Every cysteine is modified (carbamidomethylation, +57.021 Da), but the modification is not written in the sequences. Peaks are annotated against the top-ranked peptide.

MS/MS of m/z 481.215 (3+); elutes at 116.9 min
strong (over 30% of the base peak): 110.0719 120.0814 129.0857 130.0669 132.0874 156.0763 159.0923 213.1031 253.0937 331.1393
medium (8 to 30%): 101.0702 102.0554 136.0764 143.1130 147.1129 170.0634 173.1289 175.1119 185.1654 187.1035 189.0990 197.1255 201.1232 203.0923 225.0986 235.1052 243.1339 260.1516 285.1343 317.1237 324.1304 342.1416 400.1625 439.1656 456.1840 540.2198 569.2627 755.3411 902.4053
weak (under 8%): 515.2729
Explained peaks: 110.0719 [immonium H] | 120.0814 [immonium F] | 156.0763 [y1] | 159.0923 [immonium W] | 253.0937 [internal DH] | 456.1840 [y4] | 102.0554 [immonium E] | 569.2627 [y5] | 755.3411 [y6] | 400.1625 [internal DHF] | 439.1656 [y4-NH3] | 225.0986 [internal DH-CO] | 902.4053 [y7] | 324.1304 [y3-H2O] | 342.1416 [y3] | 285.1343 [y5²⁺] | 540.2198 [b4]
Possible peptides:
1. TWDHFWLNEGH | confident
Explained intensity: 53%
Bonds covered: 6 of 10
Organism: Homo sapiens
Measured neutral mass: 1440.623 Da
Termini: one end was not made by the enzyme

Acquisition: Organism: Homo sapiens. Conditions of this sample: material: saliva. The protease used was trypsin. Which instrument? Q Exactive.